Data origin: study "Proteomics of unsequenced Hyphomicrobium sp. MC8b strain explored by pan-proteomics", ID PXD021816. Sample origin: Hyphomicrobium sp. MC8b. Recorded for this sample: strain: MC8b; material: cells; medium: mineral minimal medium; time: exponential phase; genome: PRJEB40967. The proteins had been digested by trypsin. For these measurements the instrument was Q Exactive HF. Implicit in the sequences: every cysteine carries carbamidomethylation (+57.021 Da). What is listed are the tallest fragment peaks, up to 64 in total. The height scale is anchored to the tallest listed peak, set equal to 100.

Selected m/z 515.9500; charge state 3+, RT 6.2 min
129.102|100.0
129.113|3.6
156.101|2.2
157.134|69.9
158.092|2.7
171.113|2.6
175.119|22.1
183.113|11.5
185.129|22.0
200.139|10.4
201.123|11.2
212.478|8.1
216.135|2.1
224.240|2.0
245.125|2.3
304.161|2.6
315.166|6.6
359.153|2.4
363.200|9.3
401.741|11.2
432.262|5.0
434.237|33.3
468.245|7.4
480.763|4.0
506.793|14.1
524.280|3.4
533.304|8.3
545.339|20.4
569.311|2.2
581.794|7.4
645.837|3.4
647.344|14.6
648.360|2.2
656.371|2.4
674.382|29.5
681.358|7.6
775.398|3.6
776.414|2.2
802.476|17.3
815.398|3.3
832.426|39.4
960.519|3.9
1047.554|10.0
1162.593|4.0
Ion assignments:
157.134: a2
832.426: y8
434.237: y4
175.119: y1
185.129: b2
647.344: y6
200.139: int(AK)
1047.554: y10
363.200: y3
533.304: y5
681.358: y13²⁺
581.794: y11²⁺
315.166: y6-H2O²⁺
480.763: y9²⁺
1162.593: y11
960.519: y9
775.398: y7
129.113: imm(R)
524.280: y10²⁺
645.837: y12²⁺
815.398: y8-NH3
158.092: y1-NH3
171.113: int(VA)
245.125: y2-NH3
216.135: int(SK)
Top candidate: AIAKDSKGQNVATSR (confident)
Monoisotopic mass: 1544.8271 Da
Backbone bonds with an ion: 12 of 14
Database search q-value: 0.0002
Stretches of unproven order: A1-I2, T13-S14